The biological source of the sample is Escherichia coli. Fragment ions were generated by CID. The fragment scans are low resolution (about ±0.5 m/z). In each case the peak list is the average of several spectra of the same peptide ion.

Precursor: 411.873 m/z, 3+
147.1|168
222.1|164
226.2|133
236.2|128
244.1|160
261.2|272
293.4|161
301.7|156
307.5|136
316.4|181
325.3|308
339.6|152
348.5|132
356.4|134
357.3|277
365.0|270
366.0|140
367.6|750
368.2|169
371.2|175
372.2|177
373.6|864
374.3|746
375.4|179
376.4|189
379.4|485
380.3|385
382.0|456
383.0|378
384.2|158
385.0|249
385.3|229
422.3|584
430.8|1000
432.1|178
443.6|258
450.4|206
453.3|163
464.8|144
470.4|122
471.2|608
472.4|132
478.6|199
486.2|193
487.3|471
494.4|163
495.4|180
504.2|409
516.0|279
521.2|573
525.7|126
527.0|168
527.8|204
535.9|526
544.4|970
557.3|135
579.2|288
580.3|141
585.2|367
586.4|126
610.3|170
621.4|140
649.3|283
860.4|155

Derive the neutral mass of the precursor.
Take the m/z, subtract 1.00728, multiply what remains by 3, and you get 1232.597 Da.

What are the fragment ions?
[(147.1, "y1"), (374.3, "y3"), (521.2, "y4"), (649.3, "y5"), (325.3, "y5²⁺"), (382.0, "y6²⁺"), (372.2, "b3"), (471.2, "b4"), (236.2, "b4²⁺"), (585.2, "b5"), (293.4, "b5²⁺"), (357.3, "b6²⁺"), (860.4, "b7"), (430.8, "b7²⁺"), (487.3, "b8²⁺"), (544.4, "b9²⁺"), (244.1, "y2-NH3"), (261.2, "y2 or y4²⁺"), (375.4, "y3 13C"), (472.4, "b4 13C")]

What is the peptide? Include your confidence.
HFSVNQM(ox)INK, probability 0.99

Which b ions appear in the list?
b3, b4, b5, b6, b7, b8 and b9.

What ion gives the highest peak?
The signal at m/z 430.8 corresponds to b7²⁺, namely the first 7 residues (HFSVNQM), charge 2+.